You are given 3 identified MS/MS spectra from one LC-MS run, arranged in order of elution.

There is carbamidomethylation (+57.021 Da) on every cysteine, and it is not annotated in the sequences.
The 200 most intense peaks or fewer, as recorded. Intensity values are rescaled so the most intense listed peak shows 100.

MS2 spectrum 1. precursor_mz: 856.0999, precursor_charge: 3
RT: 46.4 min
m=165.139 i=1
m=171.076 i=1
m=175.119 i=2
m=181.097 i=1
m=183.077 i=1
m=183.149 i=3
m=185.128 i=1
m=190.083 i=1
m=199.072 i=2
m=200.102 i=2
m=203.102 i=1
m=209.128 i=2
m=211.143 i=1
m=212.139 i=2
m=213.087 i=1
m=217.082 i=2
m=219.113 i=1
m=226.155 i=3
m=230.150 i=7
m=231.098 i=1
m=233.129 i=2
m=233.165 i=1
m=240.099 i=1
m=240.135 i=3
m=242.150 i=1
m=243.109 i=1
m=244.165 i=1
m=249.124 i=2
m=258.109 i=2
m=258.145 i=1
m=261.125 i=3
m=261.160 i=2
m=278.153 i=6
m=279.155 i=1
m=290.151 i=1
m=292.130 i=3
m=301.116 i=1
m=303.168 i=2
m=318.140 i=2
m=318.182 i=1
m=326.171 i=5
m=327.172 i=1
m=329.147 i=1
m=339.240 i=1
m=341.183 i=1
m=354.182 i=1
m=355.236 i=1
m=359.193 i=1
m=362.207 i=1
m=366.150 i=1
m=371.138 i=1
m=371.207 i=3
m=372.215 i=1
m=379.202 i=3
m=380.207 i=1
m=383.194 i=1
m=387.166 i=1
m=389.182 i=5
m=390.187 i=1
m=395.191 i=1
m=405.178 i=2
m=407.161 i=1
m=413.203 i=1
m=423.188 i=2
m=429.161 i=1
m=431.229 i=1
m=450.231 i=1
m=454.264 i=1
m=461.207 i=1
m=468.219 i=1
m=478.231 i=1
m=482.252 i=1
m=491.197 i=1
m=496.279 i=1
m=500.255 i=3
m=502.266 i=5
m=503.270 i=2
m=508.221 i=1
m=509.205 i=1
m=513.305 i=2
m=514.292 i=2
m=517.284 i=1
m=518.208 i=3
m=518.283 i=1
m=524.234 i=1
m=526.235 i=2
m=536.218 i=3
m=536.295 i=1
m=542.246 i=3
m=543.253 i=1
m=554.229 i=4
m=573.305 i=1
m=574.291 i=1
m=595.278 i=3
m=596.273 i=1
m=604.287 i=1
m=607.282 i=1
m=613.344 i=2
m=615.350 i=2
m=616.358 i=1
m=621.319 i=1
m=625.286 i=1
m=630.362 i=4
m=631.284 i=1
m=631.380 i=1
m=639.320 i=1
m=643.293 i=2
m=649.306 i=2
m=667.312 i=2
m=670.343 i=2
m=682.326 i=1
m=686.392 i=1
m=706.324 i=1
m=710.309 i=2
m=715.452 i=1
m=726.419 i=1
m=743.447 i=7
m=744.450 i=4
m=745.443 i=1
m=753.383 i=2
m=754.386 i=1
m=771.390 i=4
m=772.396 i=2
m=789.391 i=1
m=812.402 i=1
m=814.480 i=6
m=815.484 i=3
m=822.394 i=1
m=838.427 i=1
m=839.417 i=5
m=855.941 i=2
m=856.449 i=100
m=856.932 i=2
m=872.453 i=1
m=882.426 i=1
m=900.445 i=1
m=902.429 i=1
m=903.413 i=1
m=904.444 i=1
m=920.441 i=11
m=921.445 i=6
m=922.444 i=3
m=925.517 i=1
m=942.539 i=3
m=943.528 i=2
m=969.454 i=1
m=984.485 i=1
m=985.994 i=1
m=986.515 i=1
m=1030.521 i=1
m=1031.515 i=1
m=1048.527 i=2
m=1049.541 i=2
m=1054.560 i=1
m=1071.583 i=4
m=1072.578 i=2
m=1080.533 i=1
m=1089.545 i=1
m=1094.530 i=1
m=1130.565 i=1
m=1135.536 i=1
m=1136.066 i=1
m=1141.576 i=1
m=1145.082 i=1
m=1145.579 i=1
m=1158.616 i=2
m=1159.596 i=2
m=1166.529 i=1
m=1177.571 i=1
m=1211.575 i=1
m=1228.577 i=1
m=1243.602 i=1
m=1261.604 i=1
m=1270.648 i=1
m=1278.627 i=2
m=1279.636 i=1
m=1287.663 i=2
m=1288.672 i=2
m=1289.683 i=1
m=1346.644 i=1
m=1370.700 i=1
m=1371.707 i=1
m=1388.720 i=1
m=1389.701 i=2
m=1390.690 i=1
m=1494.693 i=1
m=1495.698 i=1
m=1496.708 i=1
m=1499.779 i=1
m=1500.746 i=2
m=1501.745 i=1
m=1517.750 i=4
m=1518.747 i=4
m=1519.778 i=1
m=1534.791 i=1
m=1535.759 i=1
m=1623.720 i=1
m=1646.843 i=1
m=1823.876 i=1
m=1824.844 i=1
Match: KPYQLIAQESETEKPIDSETKM via the M+1 peak
Assignment confidence: firm
Other possibilities: none found
Modifications: none | Species: Zalophus californianus
Identified fragments: y8 at 920.44, b6 at 743.45, y8 M+1 at 921.45, y2 at 278.15, b7 at 814.48, PYQ internal at 389.18, PID internal at 326.17, PYQL internal at 502.27, b6 M+1 at 744.45, b9 at 1071.58, b13 M+1 at 1518.75, b5 at 630.36, b13 at 1517.75, b8 at 942.54, b2 at 226.16, y5 at 595.28, PIDSE internal at 542.25, b7 M+1 at 815.48, y2-NH3 at 261.13, y3 at 379.20, b3-H2O at 371.21, b4-NH3 at 500.26, y8 M+2 at 922.44, b11 M+1 at 1288.67, y9 at 1048.53, PIDSET internal at 643.29, b11 at 1287.66, PYQLI internal at 615.35, y6 at 710.31, PYQL internal M+1 at 503.27, b9 M+1 at 1072.58, y11 at 1278.63, b10 at 1158.62, b2-NH3 at 209.13, PIDS internal at 413.20, PYQ internal M+1 at 390.19, y11 M+1 at 1279.64, b6-NH3 at 726.42, y13 at 1494.69, PIDSE internal M+1 at 543.25, y13 M+1 at 1495.70, y8-H2O at 902.43, KPI internal at 339.24, b8-NH3 at 925.52, AQE internal at 329.15, TEK-H2O internal at 341.18, y13 M+2 at 1496.71, b12 at 1388.72, a6 at 715.45, y8-NH3 at 903.41, PID internal M+1 at 327.17, QLI internal at 355.24, b11-NH3 at 1270.65, b20-NH3^2 at 1136.07, b12-H2O at 1370.70, y3-H2O^2 at 181.10, KPID internal at 454.26, b4 M+1 at 518.28, y9-H2O at 1030.52, y10 at 1177.57, TEK internal at 359.19, b11 M+2 at 1289.68, PYQLI internal M+1 at 616.36, b4 at 517.28, y2 M+1 at 279.16, y19-NH3^2 at 1080.53, b12-H2O M+1 at 1371.71, b9-NH3 at 1054.56, b9^2 at 536.30, PYQLIA internal at 686.39, y3 M+1 at 380.21, y11-NH3 at 1261.60

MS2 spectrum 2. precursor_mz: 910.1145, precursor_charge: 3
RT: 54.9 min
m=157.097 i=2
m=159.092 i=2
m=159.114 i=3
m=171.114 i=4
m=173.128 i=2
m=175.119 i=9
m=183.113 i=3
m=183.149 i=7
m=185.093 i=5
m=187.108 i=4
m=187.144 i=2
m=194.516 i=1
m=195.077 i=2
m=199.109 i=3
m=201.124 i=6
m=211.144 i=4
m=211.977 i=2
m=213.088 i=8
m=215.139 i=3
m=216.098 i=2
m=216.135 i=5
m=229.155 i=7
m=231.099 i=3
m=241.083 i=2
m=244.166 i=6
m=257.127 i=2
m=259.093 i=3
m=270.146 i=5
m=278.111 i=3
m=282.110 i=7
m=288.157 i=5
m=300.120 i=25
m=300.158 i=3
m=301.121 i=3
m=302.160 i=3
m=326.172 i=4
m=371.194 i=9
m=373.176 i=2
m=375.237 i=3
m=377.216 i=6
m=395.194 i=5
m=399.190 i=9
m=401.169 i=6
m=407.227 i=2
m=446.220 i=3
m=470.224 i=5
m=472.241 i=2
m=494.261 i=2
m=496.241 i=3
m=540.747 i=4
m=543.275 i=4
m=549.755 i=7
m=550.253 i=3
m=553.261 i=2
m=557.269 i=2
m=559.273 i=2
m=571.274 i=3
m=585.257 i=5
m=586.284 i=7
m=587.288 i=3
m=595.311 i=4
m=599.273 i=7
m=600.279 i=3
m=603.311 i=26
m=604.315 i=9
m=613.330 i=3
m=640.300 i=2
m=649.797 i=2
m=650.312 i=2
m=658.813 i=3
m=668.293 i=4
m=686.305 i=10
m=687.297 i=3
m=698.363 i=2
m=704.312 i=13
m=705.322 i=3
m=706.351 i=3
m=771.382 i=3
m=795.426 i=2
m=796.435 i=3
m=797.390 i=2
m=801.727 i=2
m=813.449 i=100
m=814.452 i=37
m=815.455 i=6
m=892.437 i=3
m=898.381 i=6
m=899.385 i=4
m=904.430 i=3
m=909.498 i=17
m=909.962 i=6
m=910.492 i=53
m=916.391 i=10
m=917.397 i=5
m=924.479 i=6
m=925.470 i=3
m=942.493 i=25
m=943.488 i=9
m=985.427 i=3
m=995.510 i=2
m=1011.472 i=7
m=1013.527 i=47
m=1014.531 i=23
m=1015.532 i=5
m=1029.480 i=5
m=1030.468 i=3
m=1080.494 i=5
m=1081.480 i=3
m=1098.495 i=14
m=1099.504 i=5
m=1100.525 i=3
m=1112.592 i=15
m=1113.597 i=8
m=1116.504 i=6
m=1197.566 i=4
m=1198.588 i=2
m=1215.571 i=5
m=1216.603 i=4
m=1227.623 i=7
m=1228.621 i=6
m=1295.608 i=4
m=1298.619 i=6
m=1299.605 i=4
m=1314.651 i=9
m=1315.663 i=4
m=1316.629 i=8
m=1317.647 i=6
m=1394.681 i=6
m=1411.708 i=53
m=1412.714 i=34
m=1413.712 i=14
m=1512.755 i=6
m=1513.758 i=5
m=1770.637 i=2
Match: EESKETPDISVTPSDVAEPLPETTR via the M+1 peak
Assignment confidence: firm
Other possibilities: none found
Modifications: none | Species: Zalophus californianus
Identified fragments: y7 at 813.45, y13 at 1411.71, y9 at 1013.53, y7 M+1 at 814.45, y13 M+1 at 1412.71, y5 at 603.31, y8 at 942.49, PSD internal at 300.12, y9 M+1 at 1014.53, y10 at 1112.59, y13 M+2 at 1413.71, b10-H2O at 1098.50, b6 at 704.31, b8 at 916.39, b6-H2O at 686.31, PSDV internal at 399.19, y12 at 1314.65, y5 M+1 at 604.32, y8 M+1 at 943.49, y1 at 175.12, PD internal at 213.09, b12 at 1316.63, y10 M+1 at 1113.60, PL-CO internal at 183.15, y11 at 1227.62, b10-H2O^2 at 549.76, y5-NH3 at 586.28, b9-H2O at 1011.47, PSD-H2O internal at 282.11, PSDVAE internal at 599.27, b12-H2O at 1298.62, y14 at 1512.76, b8-H2O at 898.38, IS internal at 201.12, y13-NH3 at 1394.68, y11 M+1 at 1228.62, y3 at 377.22, y8-H2O at 924.48, y7 M+2 at 815.46, b10 at 1116.50, TPSD internal at 401.17, b11 at 1215.57, PSDVA internal at 470.22, b9 at 1029.48, PS internal at 185.09, b10-H2O M+1 at 1099.50, b8 M+1 at 917.40, y9 M+2 at 1015.53, y14 M+1 at 1513.76, SVT-H2O internal at 270.15, SK internal at 216.14, b5-H2O at 585.26, SVT internal at 288.16, b8-H2O M+1 at 899.39, b11-H2O at 1197.57, PL internal at 211.14, y12 M+1 at 1315.66, SV internal at 187.11, VA internal at 171.11, PDI internal at 326.17, b12-NH3 at 1299.61, y8-NH3 at 925.47, b10-H2O^2 M+1 at 550.25, TP internal at 199.11, PSD internal M+1 at 301.12, IS-H2O internal at 183.11, y7-H2O M+1 at 796.44, b2 at 259.09, SV-CO internal at 159.11, VAE internal at 300.16, y5^2 at 302.16, PSDVAE internal M+1 at 600.28, y5-NH3 M+1 at 587.29, b12^2 at 658.81, y13^2 at 706.35, a2 at 231.10, y7^2 at 407.23, y9-H2O at 995.51, IS-CO internal at 173.13, b12-NH3^2 at 650.31, y7-H2O at 795.43, PS-CO internal at 157.10, b2-H2O at 241.08

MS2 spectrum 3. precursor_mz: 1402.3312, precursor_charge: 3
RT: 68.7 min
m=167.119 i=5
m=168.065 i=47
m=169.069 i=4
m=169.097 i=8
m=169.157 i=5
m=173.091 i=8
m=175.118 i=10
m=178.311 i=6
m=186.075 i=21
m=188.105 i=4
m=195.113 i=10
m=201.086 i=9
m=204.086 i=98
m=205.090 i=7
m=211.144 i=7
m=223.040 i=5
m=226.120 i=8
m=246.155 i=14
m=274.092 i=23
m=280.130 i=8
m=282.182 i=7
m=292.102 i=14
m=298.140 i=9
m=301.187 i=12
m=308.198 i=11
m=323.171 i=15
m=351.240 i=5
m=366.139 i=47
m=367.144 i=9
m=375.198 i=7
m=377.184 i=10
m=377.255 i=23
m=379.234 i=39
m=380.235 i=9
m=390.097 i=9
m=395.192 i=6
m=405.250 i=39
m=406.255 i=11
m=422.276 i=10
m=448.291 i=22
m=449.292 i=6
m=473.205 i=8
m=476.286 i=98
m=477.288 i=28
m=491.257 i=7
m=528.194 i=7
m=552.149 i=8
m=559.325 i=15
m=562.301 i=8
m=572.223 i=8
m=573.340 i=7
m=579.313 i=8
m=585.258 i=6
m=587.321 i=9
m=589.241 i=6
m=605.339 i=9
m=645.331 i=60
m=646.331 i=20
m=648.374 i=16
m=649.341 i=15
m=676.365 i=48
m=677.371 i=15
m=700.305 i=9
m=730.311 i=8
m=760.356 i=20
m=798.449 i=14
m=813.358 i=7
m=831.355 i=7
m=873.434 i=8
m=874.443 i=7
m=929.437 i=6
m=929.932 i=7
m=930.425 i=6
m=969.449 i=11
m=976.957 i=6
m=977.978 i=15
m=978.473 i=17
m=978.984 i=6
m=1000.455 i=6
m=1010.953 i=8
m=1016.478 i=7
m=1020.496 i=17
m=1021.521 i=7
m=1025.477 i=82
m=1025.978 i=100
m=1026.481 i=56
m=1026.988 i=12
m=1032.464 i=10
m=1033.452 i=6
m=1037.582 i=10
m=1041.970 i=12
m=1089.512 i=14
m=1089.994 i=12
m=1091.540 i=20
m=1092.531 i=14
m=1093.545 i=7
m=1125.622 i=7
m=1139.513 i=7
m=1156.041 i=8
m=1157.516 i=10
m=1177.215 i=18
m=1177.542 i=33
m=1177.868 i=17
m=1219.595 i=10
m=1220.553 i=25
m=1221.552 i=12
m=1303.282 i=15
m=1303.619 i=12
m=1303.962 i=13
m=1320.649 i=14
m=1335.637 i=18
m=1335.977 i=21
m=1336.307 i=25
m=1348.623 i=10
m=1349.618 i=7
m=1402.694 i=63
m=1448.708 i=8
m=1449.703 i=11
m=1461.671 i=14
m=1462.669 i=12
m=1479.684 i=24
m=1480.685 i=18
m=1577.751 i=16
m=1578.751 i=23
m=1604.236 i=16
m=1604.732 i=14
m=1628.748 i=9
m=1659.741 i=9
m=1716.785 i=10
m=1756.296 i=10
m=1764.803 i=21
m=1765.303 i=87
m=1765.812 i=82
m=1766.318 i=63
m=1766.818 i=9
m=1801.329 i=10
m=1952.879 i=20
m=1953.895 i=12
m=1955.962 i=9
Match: EAPPPLAPPQ(+0.98)PAASPTEEDKMPPYDEQTQAFIDAAQEAR
Assignment confidence: good
Other possibilities: EAPPPLAPPQPAASPTEEDKMPPYDEQTQAFIDAAQEAR via the M+1 peak - speculative
Deamidation and a 13C precursor both add about 1 Da.
Modifications: deamidation on Q10 | Species: Zalophus californianus
Identified fragments (first sequence): y18^2 M+1 at 1025.98, PPPLA internal at 476.29, y32^2 at 1765.30, y18^2 at 1025.48, y32^2 M+1 at 1765.81, y32^2 M+2 at 1766.32, y6 at 645.33, y18^2 M+2 at 1026.48, b7 at 676.37, PPLA internal at 379.23, PPPL internal at 405.25, PPPLA internal M+1 at 477.29, y37^3 M+2 at 1336.31, y14 M+1 at 1578.75, y37^3 M+1 at 1335.98, y7 at 760.36, y6 M+1 at 646.33, y10 at 1091.54, y17 at 1952.88, y37^3 at 1335.64, a7 at 648.37, y14 at 1577.75, y36^3 at 1303.28, y6^2 at 323.17, b7 M+1 at 677.37, y12 at 1320.65, y2 at 246.16, y36^3 M+2 at 1303.96, y18^2 M+3 at 1026.99, y17 M+1 at 1953.90, y36^3 M+1 at 1303.62, PPPL internal M+1 at 406.26, y13 M+1 at 1449.70, PPL internal at 308.20, y31^2 at 1716.79, y1 at 175.12, b4-H2O at 377.18, y11 at 1219.60, y32-H2O^2 at 1756.30, y32^2 M+3 at 1766.82, PPLA internal M+1 at 380.24, b3 at 298.14, y30-NH3^2 at 1659.74, b6-H2O at 587.32, b2 at 201.09, y8 at 873.43, y13 at 1448.71, b3-H2O at 280.13, PPYD internal at 473.21, PTEED internal at 572.22, a2 at 173.09, PLA internal at 282.18, y3 at 375.20, y8 M+1 at 874.44, PPPLAP internal at 573.34, y18-H2O^2 at 1016.48, b4 at 395.19, y17^2 at 976.96, y3^2 at 188.11

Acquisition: Sample origin: Zalophus californianus. Sample details: material: cerebrospinal fluid; setting: stranded animals in rehabilitation, collected post-mortem. Digestion of the proteins employed trypsin. Data were collected on Orbitrap Fusion Lumos.